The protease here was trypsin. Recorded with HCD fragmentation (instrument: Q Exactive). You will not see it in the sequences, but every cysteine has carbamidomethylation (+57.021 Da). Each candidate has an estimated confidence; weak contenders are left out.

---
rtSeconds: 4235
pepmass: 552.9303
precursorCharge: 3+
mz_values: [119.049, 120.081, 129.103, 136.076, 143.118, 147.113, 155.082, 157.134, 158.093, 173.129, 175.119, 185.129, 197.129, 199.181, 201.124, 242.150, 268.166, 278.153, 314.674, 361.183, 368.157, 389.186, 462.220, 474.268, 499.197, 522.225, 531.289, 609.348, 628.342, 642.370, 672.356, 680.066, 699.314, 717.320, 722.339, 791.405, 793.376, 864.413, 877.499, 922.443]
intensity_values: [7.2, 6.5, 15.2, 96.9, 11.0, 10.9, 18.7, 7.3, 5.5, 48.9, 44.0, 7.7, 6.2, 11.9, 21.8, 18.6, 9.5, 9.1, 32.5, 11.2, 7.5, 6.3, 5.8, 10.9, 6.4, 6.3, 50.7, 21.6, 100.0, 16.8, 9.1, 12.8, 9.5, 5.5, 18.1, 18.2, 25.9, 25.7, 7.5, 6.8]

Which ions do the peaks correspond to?
- y1, 175.119
- y3, 361.183
- y4, 474.268
- y5, 531.289
- y6, 628.342
- y6^2, 314.674
- y7, 791.405
- y8, 922.443
- b2, 201.124
- y1-NH3, 158.093
- b8-H2O, 717.320
- a2, 173.129
- PG internal, 155.082
- IA-CO internal, 157.134
- IA internal, 185.129
- GIA internal, 242.150
- PGI internal, 268.166
- Y immonium, 136.076

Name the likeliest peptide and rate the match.
TVMSGGTTMYPGIADR
How sure: 99%
Close rivals: none found

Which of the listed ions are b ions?
b2.

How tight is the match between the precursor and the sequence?
Against the calculated m/z of 552.9289, the error is +2.6 ppm.

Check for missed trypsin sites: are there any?
No missed cleavages.

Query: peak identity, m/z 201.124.
m/z 201.124 = b2; the first 2 residues (TV), charge 1+.